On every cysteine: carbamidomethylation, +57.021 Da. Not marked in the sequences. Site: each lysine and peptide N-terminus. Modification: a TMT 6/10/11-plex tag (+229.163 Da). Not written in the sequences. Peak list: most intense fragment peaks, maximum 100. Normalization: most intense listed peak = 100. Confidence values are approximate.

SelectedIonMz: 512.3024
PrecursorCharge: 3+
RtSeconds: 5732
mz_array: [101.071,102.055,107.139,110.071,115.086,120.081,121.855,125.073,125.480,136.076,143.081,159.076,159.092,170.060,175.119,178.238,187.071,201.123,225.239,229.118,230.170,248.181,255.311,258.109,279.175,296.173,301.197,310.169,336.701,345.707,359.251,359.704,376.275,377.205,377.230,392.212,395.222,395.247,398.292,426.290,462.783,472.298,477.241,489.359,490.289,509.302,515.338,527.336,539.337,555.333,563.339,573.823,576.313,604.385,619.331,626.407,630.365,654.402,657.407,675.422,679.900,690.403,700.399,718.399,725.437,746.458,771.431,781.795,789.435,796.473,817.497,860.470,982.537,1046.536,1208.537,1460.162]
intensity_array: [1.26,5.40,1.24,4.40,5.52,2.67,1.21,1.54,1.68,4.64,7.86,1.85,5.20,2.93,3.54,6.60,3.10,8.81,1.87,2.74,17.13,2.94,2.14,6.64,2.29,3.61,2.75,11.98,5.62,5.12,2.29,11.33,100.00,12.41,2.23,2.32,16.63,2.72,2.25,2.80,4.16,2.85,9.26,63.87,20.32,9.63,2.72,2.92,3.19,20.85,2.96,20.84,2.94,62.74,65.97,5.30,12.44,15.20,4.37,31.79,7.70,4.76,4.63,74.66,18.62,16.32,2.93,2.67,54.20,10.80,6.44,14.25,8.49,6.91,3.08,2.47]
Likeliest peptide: M[+15.9949]LEVAAADIK, probability 99%
Mods: oxidation on M1
Molecular formula: C62[13C]8H121N13[15N]2O20S
Calculated mass: 1533.8842 Da
Cleavages seen: 9 of 9
Protein match: Cytosolic non-specific dipeptidase (CNDP2, A0ABI7X4T6)
Residues: 44-53
Species: Felis catus
Precursor neutral mass: 1533.885 Da
What each peak is: imm(E) at 102.055; int(AA-CO) at 115.086; int(AA) at 143.081; int(AD-CO) at 159.076; int(AD) at 187.071; int(EV-CO) at 201.123; int(EV) at 229.118; cleaved tag at 230.170; int(AAD) at 258.109; y1-NH3 at 359.251; y1 at 376.275; b1 at 377.205; b2-CH4SO at 426.290; y2 at 489.359; b2 at 490.289; b3-CH4SO at 555.333; y3 at 604.385; b3 at 619.331; b4-CH4SO at 654.402; y4-H2O at 657.407; y4 at 675.422; a4 at 690.403; b4 at 718.399; b5-CH4SO at 725.437; y5 at 746.458; b5-H2O at 771.431; b5 at 789.435; b6-CH4SO at 796.473; y6 at 817.497; b6 at 860.470; b8-CH4SO at 982.537; b8 at 1046.536

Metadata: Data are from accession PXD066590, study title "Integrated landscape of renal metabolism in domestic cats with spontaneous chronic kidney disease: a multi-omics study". The sample is from Felis catus. Conditions of this sample: material: kidney medulla. Protein digestion was performed with trypsin. The mass spectrometer used for acquisition was Orbitrap Fusion Lumos.